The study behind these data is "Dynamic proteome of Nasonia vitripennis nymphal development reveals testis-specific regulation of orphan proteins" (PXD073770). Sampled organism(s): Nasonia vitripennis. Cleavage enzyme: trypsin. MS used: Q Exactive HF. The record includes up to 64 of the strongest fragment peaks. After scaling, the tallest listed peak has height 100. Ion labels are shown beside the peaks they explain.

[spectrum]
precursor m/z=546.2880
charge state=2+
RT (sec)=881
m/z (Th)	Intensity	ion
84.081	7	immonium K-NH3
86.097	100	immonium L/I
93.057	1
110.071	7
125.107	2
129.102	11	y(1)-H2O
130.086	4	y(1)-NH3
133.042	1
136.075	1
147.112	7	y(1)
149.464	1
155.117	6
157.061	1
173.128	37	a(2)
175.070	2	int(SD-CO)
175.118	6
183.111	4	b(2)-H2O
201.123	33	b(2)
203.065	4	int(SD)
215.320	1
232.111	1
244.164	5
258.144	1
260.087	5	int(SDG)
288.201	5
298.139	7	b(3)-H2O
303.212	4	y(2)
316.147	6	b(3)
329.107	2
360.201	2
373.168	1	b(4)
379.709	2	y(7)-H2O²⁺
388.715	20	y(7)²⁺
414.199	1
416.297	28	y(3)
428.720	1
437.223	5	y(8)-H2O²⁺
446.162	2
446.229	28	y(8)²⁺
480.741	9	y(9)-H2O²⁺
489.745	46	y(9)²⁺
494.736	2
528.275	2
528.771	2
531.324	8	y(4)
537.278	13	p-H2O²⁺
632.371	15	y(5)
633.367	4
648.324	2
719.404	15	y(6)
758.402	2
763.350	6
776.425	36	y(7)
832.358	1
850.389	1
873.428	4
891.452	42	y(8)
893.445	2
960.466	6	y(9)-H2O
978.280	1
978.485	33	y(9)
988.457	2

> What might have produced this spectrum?
LSDGSTDLRK 99%